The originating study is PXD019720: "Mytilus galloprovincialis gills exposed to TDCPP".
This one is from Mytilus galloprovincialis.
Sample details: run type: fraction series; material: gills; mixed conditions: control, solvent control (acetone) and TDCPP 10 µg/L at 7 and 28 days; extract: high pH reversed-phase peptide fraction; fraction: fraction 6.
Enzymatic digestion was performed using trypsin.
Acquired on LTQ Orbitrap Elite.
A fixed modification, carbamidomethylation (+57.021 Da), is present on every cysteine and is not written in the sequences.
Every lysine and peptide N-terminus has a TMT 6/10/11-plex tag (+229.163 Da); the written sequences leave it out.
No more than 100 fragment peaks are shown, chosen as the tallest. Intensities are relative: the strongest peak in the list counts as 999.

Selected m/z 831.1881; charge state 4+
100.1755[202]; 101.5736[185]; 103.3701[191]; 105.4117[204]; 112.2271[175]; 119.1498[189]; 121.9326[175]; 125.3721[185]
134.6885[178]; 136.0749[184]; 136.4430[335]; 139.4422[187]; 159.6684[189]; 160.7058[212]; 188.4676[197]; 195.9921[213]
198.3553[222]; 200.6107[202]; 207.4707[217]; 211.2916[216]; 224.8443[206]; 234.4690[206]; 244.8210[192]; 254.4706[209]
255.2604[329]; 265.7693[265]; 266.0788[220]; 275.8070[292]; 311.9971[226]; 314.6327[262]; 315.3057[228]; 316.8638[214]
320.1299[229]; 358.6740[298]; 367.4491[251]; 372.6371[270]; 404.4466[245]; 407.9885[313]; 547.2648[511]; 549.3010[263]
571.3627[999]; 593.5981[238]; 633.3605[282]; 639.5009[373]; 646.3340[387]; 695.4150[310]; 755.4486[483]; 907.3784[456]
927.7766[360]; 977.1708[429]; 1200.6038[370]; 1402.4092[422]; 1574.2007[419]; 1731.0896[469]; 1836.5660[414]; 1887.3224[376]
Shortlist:
- EVIPSVNEMEAFKDVDVAMLVGAM[+15.9949]PR (prob. 0.60)
- something else (prob. 0.40)
Fragment annotation: [(547.2648, "y5+"), (646.3340, "y6+"), (571.3627, "b3+"), (755.4486, "b5+"), (695.4150, "y7-CH4SO+")]